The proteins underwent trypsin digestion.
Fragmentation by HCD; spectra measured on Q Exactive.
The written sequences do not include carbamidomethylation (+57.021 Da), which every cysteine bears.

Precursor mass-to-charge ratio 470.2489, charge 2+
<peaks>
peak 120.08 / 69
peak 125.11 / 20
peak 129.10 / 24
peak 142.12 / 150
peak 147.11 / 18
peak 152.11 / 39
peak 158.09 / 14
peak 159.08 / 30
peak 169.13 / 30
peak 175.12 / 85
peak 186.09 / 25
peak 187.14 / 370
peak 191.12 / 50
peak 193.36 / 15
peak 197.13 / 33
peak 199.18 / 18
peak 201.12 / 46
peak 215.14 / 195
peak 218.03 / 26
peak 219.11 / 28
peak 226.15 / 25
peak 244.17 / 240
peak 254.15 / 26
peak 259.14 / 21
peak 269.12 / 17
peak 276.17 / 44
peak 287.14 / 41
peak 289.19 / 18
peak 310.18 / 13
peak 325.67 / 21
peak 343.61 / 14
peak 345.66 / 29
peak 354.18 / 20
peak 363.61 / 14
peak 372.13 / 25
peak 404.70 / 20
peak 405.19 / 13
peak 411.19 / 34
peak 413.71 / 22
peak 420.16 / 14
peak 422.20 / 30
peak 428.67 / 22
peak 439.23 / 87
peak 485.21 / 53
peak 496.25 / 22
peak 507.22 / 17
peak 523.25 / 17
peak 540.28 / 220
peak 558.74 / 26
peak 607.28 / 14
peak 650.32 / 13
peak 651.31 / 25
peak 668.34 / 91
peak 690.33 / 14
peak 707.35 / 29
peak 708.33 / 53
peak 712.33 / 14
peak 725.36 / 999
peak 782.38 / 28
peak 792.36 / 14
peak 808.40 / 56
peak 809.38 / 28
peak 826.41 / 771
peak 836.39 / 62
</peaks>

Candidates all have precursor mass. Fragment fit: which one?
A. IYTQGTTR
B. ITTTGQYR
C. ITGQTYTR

C
In terms of matched b and y ions, the counts are 4 for A, 5 for B and 9 for C.

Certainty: 99%
Explained peaks: [(175.12, "y1"), (276.17, "y2"), (439.23, "y3"), (540.28, "y4"), (668.34, "y5"), (725.36, "y6"), (826.41, "y7"), (413.71, "y7^2"), (215.14, "b2"), (158.09, "y1-17"), (259.14, "y2-17"), (422.20, "y3-17"), (523.25, "y4-17"), (650.32, "y5-18"), (651.31, "y5-17"), (325.67, "y5-18^2"), (707.35, "y6-18"), (708.33, "y6-17"), (354.18, "y6-18^2"), (808.40, "y7-18"), (809.38, "y7-17"), (404.70, "y7-18^2"), (405.19, "y7-17^2"), (197.13, "b2-18"), (254.15, "b3-18"), (187.14, "a2"), (244.17, "a3"), (159.08, "int. TG"), (186.09, "int. GQ"), (269.12, "int. TGQ-18"), (287.14, "int. TGQ")]